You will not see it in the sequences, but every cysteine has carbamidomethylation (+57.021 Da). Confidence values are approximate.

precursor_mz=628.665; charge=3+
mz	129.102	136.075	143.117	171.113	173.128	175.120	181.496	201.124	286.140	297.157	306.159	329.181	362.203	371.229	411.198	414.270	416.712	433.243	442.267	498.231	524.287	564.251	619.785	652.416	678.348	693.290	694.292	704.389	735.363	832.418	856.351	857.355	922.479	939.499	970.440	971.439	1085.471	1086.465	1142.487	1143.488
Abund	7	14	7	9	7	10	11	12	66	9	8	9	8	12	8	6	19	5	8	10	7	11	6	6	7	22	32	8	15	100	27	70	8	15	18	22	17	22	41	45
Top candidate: ISAGISPAQNLPGSSAAGASK, 0.90
Modified residues: none; Calculated mass: 1882.9749 Da; Matched intensity: 32%; Bond coverage: 9 of 20; Source protein: Uncharacterized protein (TGME49_225690, S8G5U5); Location: 339-359; Neutral mass: 1882.973 Da; Stretches of unproven order: I1-S2, A3-G4, S6-N10, S14-A16, G18-K21
Peaks accounted for: 129.102 y1-H2O, 173.128 a2, 201.124 b2, 297.157 int. PAQ, 329.181 b4, 362.203 y4, 411.198 int. PAQN, 414.270 a5, 416.712 y10^2, 433.243 y5, 442.267 b5, 524.287 int. PAQNL, 678.348 y8, 735.363 y9, 832.418 y10, 939.499 b10

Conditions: Organism of origin: Toxoplasma gondii ME49. The sample: strain: ME49; extract: in-gel tryptic digest. Digestion enzyme: trypsin. Instrument of acquisition: Orbitrap Eclipse.